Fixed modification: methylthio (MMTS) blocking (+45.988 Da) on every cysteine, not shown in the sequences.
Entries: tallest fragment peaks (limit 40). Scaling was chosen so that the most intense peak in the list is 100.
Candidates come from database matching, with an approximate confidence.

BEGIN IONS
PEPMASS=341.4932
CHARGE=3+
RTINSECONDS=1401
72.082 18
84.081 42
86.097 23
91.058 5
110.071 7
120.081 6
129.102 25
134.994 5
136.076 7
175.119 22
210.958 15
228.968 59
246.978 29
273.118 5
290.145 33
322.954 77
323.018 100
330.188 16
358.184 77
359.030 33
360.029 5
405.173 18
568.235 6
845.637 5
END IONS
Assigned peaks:
358.18,b4
290.15,y2
175.12,y1
405.17,y3
330.19,a4
136.08,Imm-Y
568.24,y4
273.12,y2-NH3
Call: RGSGPYDDR
Reliability: 0.99
Alternatives: none
Modified residues: none
Calculated mass: 1021.4577 Da
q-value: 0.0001
Protein: Vacuolar transporter chaperone complex subunit 1 (VTC1, P40046)
Position in protein: 90-98
Species: Saccharomyces cerevisiae
Order not shown by the fragments: R1-G4

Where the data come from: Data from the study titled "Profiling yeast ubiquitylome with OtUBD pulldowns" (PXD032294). The specimen is from Saccharomyces cerevisiae. The sample: material: whole cell lysate, affinity pulldown eluate; medium: YPD; time: mid-exponential phase. Proteins were proteolysed with trypsin. The instrument was Q Exactive.